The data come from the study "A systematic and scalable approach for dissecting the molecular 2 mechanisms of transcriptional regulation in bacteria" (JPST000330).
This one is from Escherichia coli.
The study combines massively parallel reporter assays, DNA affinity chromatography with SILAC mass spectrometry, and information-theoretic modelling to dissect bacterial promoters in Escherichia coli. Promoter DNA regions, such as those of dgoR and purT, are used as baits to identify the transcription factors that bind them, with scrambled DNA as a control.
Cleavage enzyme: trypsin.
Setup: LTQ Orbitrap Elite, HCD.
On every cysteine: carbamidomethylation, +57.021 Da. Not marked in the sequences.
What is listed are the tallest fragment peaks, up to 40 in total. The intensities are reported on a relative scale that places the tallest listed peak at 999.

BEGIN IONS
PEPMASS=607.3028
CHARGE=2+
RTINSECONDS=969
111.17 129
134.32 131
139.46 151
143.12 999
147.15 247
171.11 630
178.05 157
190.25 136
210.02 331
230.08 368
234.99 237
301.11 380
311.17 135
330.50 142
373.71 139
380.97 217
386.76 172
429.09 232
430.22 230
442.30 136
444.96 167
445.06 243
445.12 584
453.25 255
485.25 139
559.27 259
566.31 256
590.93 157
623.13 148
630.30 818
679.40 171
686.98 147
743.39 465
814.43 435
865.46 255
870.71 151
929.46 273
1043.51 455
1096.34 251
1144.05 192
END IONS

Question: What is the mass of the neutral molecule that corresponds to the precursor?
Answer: 1212.591 Da, which is the difference m/z − 1.00728 multiplied by 2.

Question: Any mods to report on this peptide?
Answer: Yes, this peptide has oxidation on M9 and a heavy SILAC label on K11.

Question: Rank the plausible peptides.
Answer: AVNDAIAEM[Oxidation]QK[Label:13C(6)15N(2)]
Estimated confidence: very strong, 99%

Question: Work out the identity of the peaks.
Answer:
* 143.12 = a2
* 630.30 = y5
* 171.11 = b2
* 743.39 = y6
* 1043.51 = y9
* 814.43 = y7
* 301.11 = int. NDA
* 230.08 = int. ND
* 929.46 = y8
* 559.27 = y4
* 566.31 = b6-H2O
* 865.46 = y8-CH4SO
* 430.22 = y3
* 679.40 = y6-CH4SO

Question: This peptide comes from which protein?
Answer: L-cystine-binding protein TcyJ (tcyJ, P0AEM9), residues 238 to 248.

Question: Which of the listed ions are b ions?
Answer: b2.

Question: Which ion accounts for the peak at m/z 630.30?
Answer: The peak at m/z 630.30 is assigned to y5, which represents the last 5 residues (AEMQK), charge 1+.

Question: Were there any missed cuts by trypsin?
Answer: No, none.